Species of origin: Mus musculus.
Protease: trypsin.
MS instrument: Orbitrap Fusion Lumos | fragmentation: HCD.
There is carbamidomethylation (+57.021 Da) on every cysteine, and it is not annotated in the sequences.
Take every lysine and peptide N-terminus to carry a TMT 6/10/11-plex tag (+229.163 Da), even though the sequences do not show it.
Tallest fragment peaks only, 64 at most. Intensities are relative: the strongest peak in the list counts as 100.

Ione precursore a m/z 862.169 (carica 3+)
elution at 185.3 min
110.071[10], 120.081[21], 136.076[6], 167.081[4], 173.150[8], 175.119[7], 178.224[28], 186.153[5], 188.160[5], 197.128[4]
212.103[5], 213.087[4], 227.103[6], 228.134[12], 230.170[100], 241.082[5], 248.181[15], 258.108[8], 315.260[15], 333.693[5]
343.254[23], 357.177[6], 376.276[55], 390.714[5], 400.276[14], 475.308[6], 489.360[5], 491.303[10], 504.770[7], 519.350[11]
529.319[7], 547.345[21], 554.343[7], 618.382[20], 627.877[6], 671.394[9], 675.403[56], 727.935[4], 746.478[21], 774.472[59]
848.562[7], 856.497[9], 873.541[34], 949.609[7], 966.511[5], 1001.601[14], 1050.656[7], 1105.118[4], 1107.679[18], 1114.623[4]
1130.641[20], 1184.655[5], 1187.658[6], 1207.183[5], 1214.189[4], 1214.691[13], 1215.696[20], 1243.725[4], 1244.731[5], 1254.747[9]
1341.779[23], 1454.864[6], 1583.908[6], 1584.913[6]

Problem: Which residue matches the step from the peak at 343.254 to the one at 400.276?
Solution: The spacing of 57.022 matches glycine (G), whose residue mass is 57.021.

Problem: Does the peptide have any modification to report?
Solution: No reportable modification.

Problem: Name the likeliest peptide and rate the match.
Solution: LGFAGVVQEISFGTTKDK
P(correct): 0.99

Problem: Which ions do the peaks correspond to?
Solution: {"Imm-F": 120.081, "internal VQ": 228.134, "cleaved tag": 230.170, "internal QE": 258.108, "a1": 315.260, "b1": 343.254, "internal VQE": 357.177, "y1": 376.276, "b2": 400.276, "y4^2": 475.308, "y2": 491.303, "a3": 519.350, "b3": 547.345, "y6^2": 554.343, "b4": 618.382, "y7^2": 627.877, "y8^2": 671.394, "b5": 675.403, "y9^2": 727.935, "a6": 746.478, "b6": 774.472, "y3": 848.562, "b7": 873.541, "y4": 949.609, "b8": 1001.601, "y5": 1050.656, "b17^2": 1105.118, "y6": 1107.679, "b9": 1130.641, "b10": 1243.725, "b10+i": 1244.731, "y7": 1254.747, "y8": 1341.779, "y9": 1454.864, "y10": 1583.908, "y10+i": 1584.913}

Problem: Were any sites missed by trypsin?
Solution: 1 skipped, after K16.

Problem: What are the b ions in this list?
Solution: b1, b2, b3, b4, b5, b6, b7, b8, b9, b10 and b17.

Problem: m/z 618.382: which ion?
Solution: m/z 618.382 corresponds to b4, i.e. the first 4 residues (LGFA), charge 1+.

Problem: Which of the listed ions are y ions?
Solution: y1, y2, y3, y4, y5, y6, y7, y8, y9 and y10.